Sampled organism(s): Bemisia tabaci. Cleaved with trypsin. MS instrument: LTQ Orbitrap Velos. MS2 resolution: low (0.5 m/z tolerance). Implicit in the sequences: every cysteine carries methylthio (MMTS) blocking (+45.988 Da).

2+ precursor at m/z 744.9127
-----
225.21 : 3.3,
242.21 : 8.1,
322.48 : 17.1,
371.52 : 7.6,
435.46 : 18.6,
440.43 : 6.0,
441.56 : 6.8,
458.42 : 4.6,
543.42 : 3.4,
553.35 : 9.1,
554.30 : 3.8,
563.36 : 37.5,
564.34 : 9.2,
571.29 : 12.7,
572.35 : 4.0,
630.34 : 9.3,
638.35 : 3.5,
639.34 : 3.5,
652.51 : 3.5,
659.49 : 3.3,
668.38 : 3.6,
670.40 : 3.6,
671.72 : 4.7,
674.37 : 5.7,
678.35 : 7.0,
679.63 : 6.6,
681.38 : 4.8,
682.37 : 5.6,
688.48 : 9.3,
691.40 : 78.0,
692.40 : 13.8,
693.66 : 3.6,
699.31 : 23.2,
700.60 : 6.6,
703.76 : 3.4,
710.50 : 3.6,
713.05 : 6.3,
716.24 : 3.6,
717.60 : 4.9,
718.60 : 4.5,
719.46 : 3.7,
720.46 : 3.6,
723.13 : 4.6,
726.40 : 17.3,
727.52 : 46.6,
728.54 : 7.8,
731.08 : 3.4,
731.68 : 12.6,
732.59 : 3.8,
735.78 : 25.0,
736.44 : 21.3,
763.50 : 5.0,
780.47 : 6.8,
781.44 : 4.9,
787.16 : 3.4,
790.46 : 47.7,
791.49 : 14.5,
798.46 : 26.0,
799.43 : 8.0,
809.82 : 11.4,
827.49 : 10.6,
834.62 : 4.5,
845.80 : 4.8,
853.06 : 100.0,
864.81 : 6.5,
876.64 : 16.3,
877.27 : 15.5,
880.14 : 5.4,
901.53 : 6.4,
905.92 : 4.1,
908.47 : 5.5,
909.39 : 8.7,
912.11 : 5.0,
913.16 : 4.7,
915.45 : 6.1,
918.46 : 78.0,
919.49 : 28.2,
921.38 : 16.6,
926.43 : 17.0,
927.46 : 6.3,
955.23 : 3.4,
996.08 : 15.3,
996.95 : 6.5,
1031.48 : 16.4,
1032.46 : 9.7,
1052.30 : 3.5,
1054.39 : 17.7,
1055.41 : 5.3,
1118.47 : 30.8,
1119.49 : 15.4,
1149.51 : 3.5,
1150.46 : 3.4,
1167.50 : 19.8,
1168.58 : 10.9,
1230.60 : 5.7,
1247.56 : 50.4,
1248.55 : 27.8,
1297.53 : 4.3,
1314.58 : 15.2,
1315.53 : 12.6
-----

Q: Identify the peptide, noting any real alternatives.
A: LQESLQVQQLFR 0.99

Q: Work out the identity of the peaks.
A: b2-NH3 (225.21) | b2 (242.21) | y3 (435.46) | b5-H2O (553.35) | y4 (563.36) | y4 M+1 (564.34) | b5 (571.29) | b5 M+1 (572.35) | y5-NH3 (674.37) | b6-H2O (681.38) | b6-NH3 (682.37) | y11^2+ (688.48) | y5 (691.40) | y5 M+1 (692.40) | b6 (699.31) | precursor-H2O^2+ (735.78) | b7-H2O (780.47) | y6 (790.46) | y6 M+1 (791.49) | b7 (798.46) | b7 M+1 (799.43) | y7-NH3 (901.53) | b8-H2O (908.47) | b8-NH3 (909.39) | y7 (918.46) | y7 M+1 (919.49) | b8 (926.43) | b8 M+1 (927.46) | y8 (1031.48) | y8 M+1 (1032.46) | b9 (1054.39) | b9 M+1 (1055.41) | y9 (1118.47) | y9 M+1 (1119.49) | b10-H2O (1149.51) | b10 (1167.50) | b10 M+1 (1168.58) | y10-NH3 (1230.60) | y10 (1247.56) | y10 M+1 (1248.55) | b11-NH3 (1297.53) | b11 (1314.58) | b11 M+1 (1315.53)

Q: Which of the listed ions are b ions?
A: b2, b5, b6, b7, b8, b9, b10 and b11.

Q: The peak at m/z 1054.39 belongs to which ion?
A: It is b9 at m/z 1054.39: the first 9 residues (LQESLQVQQ), charge 1+.

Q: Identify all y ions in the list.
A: y3, y4, y5, y6, y7, y8, y9, y10 and y11.